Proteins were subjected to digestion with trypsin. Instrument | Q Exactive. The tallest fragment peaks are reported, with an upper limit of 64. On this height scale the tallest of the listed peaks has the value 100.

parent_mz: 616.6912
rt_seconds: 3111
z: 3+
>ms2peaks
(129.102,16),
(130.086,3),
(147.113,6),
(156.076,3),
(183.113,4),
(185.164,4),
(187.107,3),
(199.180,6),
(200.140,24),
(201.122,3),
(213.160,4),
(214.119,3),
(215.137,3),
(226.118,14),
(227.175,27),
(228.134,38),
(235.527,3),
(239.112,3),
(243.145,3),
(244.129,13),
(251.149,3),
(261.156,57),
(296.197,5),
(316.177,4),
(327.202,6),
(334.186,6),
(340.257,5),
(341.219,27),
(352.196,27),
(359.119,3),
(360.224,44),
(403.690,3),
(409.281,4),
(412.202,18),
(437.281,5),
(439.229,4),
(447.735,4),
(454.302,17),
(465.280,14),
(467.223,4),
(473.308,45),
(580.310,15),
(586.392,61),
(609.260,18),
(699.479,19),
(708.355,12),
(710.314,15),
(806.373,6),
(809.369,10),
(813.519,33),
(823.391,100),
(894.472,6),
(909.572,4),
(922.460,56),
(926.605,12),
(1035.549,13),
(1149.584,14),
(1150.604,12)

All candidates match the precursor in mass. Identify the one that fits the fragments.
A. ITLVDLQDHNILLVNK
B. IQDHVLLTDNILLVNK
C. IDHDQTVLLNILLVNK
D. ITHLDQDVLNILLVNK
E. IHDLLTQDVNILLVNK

D, sequence ITHLDQDVLNILLVNK. The b and y ions that match come to 10 for A, 9 for B, 14 for C, 18 for D and 10 for E.

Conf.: confident, 99%
Marked peaks: y(1) = 147.113; y(2) = 261.156; y(3) = 360.224; y(4) = 473.308; y(5) = 586.392; y(6) = 699.479; y(7) = 813.519; y(8) = 926.605; b(2) = 215.137; b(3) = 352.196; b(4) = 465.280; b(5) = 580.310; b(6) = 708.355; b(7) = 823.391; b(7)++ = 412.202; b(8) = 922.460; b(9) = 1035.549; b(10) = 1149.584; y(1)-H2O = 129.102; y(1)-NH3 = 130.086; y(2)-H2O = 243.145; y(2)-NH3 = 244.129; y(8)-NH3 = 909.572; b(3)-H2O = 334.186; b(7)-NH3 = 806.373; b(7)-NH3++ = 403.690; a(8) = 894.472; internal-VL-CO = 185.164; internal-IL-CO = 199.180; internal-LN-CO = 200.140; internal-VL = 213.160; internal-VN = 214.119; internal-IL = 227.175; internal-LN = 228.134; internal-TH = 239.112; internal-HL = 251.149; internal-VLN = 327.202; internal-ILL = 340.257; internal-LNI = 341.219; internal-DQD = 359.119; internal-LNIL = 454.302; internal-THLD = 467.223